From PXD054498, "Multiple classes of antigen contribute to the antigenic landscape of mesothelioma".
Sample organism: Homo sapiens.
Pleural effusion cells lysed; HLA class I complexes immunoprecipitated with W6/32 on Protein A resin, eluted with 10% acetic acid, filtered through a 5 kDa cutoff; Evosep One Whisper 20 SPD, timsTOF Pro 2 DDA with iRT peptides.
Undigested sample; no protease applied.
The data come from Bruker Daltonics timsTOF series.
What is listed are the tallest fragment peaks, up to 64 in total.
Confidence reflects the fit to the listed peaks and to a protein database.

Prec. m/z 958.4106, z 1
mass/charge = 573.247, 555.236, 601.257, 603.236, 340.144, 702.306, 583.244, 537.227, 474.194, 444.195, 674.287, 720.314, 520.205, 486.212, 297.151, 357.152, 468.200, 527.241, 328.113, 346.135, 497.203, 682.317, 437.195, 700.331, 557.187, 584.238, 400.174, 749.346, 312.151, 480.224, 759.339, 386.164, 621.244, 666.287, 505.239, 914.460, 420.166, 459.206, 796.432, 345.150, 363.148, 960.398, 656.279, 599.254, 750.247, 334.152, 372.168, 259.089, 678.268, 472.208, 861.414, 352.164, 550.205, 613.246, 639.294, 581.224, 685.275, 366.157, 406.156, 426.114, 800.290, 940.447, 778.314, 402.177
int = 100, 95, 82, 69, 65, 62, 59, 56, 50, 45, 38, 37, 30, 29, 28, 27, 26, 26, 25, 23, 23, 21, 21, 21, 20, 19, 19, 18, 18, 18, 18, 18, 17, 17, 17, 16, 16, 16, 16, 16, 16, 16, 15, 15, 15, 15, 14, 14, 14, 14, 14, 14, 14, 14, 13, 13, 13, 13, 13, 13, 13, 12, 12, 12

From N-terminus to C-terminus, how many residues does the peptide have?
8 residues long.

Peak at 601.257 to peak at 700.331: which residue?
A residue mass of 99.068, that of valine (V), matches the observed gap of 99.074.

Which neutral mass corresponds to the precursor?
(m/z − 1.00728) × 1 = 957.403 Da.

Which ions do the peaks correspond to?
259.089 b2, 386.164 y3, 468.200 b4-H2O, 486.212 b4, 555.236 b5-H2O, 573.247 b5, 583.244 y5-H2O, 584.238 y5-NH3, 601.257 y5, 682.317 y6-H2O, 700.331 y6, 702.306 b6-H2O, 720.314 b6, 759.339 b7-H2O

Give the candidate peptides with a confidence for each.
EEVQSFGY (secure, 99%)

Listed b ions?
b2, b4, b5 and b6.

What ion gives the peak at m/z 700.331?
The ion y6 gives the peak at m/z 700.331; it corresponds to the last 6 residues (VQSFGY), charge 1+.

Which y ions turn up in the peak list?
y3, y5 and y6.

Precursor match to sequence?
The calculated m/z equals 958.4153; accordingly, the error equals -4.9 ppm.